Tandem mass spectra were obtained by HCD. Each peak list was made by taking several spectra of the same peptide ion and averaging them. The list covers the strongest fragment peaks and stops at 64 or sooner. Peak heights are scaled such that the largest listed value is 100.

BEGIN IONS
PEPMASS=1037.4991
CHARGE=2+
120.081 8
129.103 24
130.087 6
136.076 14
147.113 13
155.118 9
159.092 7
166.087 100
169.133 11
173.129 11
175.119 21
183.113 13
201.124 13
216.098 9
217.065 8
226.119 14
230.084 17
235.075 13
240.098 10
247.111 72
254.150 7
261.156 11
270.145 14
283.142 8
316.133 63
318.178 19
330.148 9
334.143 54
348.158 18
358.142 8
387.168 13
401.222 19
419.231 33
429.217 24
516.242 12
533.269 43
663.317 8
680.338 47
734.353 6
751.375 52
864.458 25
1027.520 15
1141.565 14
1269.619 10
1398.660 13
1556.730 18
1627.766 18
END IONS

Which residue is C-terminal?
The residue is lysine (K).

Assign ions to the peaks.
y1 = 147.113, y2 = 261.156, y3 = 318.178, y5 = 533.269, y6 = 680.338, y7 = 751.375, y8 = 864.458, y9 = 1027.520, y10 = 1141.565, y11 = 1269.619, y12 = 1398.660, y14 = 1556.730, y15 = 1627.766, b2 = 247.111, b3 = 334.143, y1-18 = 129.103, y1-17 = 130.087, y5-17 = 516.242, y6-17 = 663.317, y7-17 = 734.353, b2-64 = 183.113, b3-64 = 270.145, b3-18 = 316.133, b4-18 = 429.217, SI-28 internal = 173.129, SI internal = 201.124, NT internal = 216.098, M(+15.99)S-18 internal = 217.065, M(+15.99)S internal = 235.075, M(+15.99)SI-18 internal = 330.148, M(+15.99)SI internal = 348.158, NTGN internal = 387.168, immonium F = 120.081, immonium Y = 136.076

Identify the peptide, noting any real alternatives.
VM(+15.99)SIASAEQNYLAFNTGNK (99%)

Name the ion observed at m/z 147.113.
That peak, m/z 147.113, is y1: the last residue (K), charge 1+.

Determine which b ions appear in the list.
b2 and b3.

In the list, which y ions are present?
y1, y2, y3, y5, y6, y7, y8, y9, y10, y11, y12, y14 and y15.